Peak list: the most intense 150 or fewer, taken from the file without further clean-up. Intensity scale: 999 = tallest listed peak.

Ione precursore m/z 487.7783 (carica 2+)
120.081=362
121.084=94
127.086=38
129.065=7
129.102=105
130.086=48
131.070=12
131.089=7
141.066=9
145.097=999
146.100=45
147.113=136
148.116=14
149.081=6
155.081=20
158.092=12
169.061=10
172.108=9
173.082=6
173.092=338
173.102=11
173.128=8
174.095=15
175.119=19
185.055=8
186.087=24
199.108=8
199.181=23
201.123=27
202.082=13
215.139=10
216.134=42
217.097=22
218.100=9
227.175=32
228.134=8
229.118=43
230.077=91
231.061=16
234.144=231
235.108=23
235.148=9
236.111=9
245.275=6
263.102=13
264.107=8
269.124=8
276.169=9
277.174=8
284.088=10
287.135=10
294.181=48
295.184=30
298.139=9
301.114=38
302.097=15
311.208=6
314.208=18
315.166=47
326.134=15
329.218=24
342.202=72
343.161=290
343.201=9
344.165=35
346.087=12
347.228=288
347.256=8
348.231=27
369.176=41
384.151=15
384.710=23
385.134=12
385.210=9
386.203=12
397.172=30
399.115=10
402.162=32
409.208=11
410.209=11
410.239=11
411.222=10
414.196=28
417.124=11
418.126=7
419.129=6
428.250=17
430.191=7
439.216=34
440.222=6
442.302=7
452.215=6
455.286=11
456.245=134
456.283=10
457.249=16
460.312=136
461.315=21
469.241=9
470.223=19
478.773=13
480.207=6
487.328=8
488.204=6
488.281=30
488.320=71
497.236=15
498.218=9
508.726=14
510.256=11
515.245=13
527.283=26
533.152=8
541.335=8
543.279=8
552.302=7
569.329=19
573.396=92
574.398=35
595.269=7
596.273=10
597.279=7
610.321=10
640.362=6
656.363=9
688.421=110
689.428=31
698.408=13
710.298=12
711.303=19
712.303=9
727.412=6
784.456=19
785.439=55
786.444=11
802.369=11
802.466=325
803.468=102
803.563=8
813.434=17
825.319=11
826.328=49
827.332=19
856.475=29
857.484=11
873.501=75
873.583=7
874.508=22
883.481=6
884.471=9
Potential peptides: {"TANDLILSK": 0.99}
Chemical formula: C42H75N11O15; Calculated monoisotopic mass: 973.5444 Da; Precursor error: -2.4 ppm; Bond coverage: 8 of 8; Measured neutral mass: 973.542 Da
Fragment matches:
147.113 y1
234.144 y2
347.228 y3
460.312 y4
573.396 y5
688.421 y6
802.466 y7
873.501 y8
173.092 b2
287.135 b3
402.162 b4
515.245 b5
129.102 y1-H2O
130.086 y1-NH3
216.134 y2-H2O
329.218 y3-H2O
442.302 y4-H2O
784.456 y7-H2O
785.439 y7-NH3
856.475 y8-NH3
428.250 y8-H2O^2+
155.081 b2-H2O
269.124 b3-H2O
384.151 b4-H2O
385.134 b4-NH3
497.236 b5-H2O
498.218 b5-NH3
610.321 b6-H2O
145.097 a2
478.773 parent-H2O^2+
158.092 AN-CO internal
173.128 LS-CO internal
186.087 AN internal
199.181 LI-CO internal
201.123 LS internal
202.082 ND-CO internal
227.175 LI internal
229.118 DL internal
230.077 ND internal
301.114 AND internal
314.208 ILS internal
342.202 DLI internal
343.161 NDL internal
414.196 ANDL internal
455.286 DLIL internal
456.245 NDLI internal
131.089 y1-NH3 isotope
146.100 a2 isotope
148.116 y1 isotope
174.095 b2 isotope
235.148 y2 isotope
344.165 NDL internal isotope
348.231 y3 isotope
457.249 NDLI internal isotope
461.315 y4 isotope
574.398 y5 isotope
689.428 y6 isotope
786.444 y7-NH3 isotope
803.468 y7 isotope
857.484 y8-NH3 isotope
874.508 y8 isotope
Looks chimeric with: FDDDADFK, 2+, precursor 486.70. Ions: b2 263.102, y2 294.181, y3 409.208, y5 595.269, y6 710.298, y7 825.319

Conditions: The sample was prepared from Marchantia polymorpha. Protease used: trypsin. MS instrument: Orbitrap Exploris 480 | fragmentation: HCD.